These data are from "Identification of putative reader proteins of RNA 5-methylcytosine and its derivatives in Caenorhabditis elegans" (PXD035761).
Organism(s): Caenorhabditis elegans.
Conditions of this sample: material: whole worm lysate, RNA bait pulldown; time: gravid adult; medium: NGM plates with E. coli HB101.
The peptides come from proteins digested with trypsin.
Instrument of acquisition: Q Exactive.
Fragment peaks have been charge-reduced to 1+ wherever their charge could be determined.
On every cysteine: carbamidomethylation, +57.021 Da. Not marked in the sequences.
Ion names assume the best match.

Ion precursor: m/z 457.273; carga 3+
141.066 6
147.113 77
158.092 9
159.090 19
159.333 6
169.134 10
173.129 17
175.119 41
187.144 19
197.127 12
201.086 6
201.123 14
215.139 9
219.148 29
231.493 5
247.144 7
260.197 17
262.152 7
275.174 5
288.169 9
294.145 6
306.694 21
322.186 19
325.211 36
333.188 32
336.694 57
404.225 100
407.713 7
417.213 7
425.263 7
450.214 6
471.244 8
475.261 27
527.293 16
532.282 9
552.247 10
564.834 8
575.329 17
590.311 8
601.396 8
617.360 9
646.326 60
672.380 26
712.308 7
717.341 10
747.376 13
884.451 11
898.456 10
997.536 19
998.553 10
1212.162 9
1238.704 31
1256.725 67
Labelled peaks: y1 = 147.113, y2 = 260.197, y3++ = 187.144, y5 = 601.396, y9++ = 564.834, y10 = 1256.725, b4 = 527.293, b7 = 898.456, b8 = 997.536, y10-H2O = 1238.704, int. IEEV = 471.244
Top hit: IQREIEEVIIK
Certainty: confident, 99%
Chemical formula: C61H108N16O19
Calculated monoisotopic mass: 1368.7977 Da
Bond coverage: 8 of 10
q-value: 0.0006
Neutral mass: 1368.797 Da
Residues the ladder does not order: R3-E4, I5-E6